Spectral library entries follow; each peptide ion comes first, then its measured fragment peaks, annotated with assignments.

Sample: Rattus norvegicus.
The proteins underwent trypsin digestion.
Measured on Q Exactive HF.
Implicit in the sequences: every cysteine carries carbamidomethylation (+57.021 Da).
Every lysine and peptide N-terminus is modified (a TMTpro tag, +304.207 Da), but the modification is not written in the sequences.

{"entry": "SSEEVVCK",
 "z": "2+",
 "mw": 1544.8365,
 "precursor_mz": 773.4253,
 "mass_to_charge": [110.071, 179.170, 230.170, 232.177, 233.180, 305.214, 323.225, 388.288, 392.246, 451.320, 479.278, 608.320, 611.350, 709.368, 710.418, 737.363, 808.435, 809.492, 810.490, 836.431, 935.499, 936.502, 938.530, 939.532, 1095.529, 1113.542, 1154.612, 1242.638, 1313.668, 1316.681, 1355.686, 1359.700, 1367.689, 1371.701, 1385.706, 1389.717, 1417.708, 1517.840, 1527.831, 1546.843],
 "I": [0.024, 0.017, 0.069, 0.019, 0.049, 0.064, 0.043, 0.024, 0.057, 0.083, 0.019, 0.062, 0.184, 0.036, 0.145, 0.215, 0.034, 0.031, 0.034, 0.250, 0.090, 0.116, 0.020, 0.022, 0.055, 0.031, 0.039, 0.050, 0.028, 0.055, 0.017, 0.030, 0.071, 0.047, 0.499, 0.798, 0.020, 0.026, 0.038, 1.000],
 "label": ["", "", "", "", "", "tag ion", "", "", "b1", "y1", "b2", "b3", "y2", "a4", "y3", "b4", "a5", "y4", "", "b5", "b6", "", "y5", "y5 13C", "b7", "", "y7", "", "", "", "", "", "", "", "", "", "", "", "", ""]}
How sure: 0.99

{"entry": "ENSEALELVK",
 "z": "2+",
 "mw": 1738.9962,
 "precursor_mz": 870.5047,
 "mass_to_charge": [110.071, 230.170, 233.180, 305.214, 323.225, 418.299, 434.257, 451.320, 548.300, 550.388, 563.300, 635.332, 663.473, 676.384, 736.379, 764.375, 775.453, 783.447, 792.514, 835.412, 861.501, 905.599, 948.495, 976.637, 1077.538, 1104.591, 1175.633, 1190.622, 1192.713, 1289.692, 1306.757, 1435.802, 1507.838, 1510.844, 1561.852, 1564.862, 1578.870, 1582.882, 1722.978, 1740.006],
 "I": [0.027, 0.088, 0.047, 0.075, 0.033, 0.039, 0.092, 0.250, 0.045, 0.092, 0.026, 0.034, 0.107, 0.041, 0.026, 0.130, 0.047, 0.094, 0.092, 0.165, 0.044, 0.061, 0.135, 0.061, 0.273, 0.028, 0.028, 0.193, 0.027, 0.150, 0.034, 0.028, 0.025, 0.034, 0.052, 0.079, 0.340, 0.471, 0.056, 1.000],
 "label": ["", "", "", "tag ion", "", "", "b1", "y1", "b2", "y2", "", "b3", "y3", "", "a4", "b4", "", "", "y4", "b5", "prec-H2O^2+", "y5", "b6", "y6", "b7", "", "", "b8", "y8", "b9", "y9", "", "", "", "", "", "", "", "", "prec"]}
How sure: 0.99

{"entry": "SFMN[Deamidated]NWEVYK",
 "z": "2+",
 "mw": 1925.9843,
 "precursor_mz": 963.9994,
 "mass_to_charge": [110.071, 136.076, 138.055, 175.119, 226.119, 230.170, 233.180, 305.214, 323.225, 392.247, 418.298, 451.320, 505.330, 539.315, 614.383, 614.394, 642.389, 670.355, 713.451, 771.432, 785.382, 842.494, 899.424, 918.500, 988.452, 989.537, 1028.575, 1057.512, 1085.502, 1117.498, 1142.617, 1214.545, 1257.645, 1287.605, 1313.616, 1476.675, 1766.855, 1769.862, 1909.974, 2126.984],
 "I": [0.358, 0.290, 0.198, 0.233, 0.173, 0.336, 0.234, 0.419, 0.211, 0.397, 0.316, 0.855, 0.214, 0.381, 0.720, 0.167, 0.372, 0.468, 0.415, 0.977, 1.000, 0.231, 0.355, 0.825, 0.275, 0.763, 0.260, 0.172, 0.190, 0.228, 0.622, 0.546, 0.309, 0.506, 0.374, 0.171, 0.502, 0.709, 0.170, 0.475],
 "label": ["", "Y immonium", "", "", "", "", "", "tag ion", "", "b1", "", "y1", "", "b2", "y2", "", "", "b3", "y3", "", "b4", "y4", "b5", "", "", "", "y5", "a6", "b6", "", "y6", "b7", "y7", "", "b8", "b9", "", "", "", ""]}
How sure: 0.99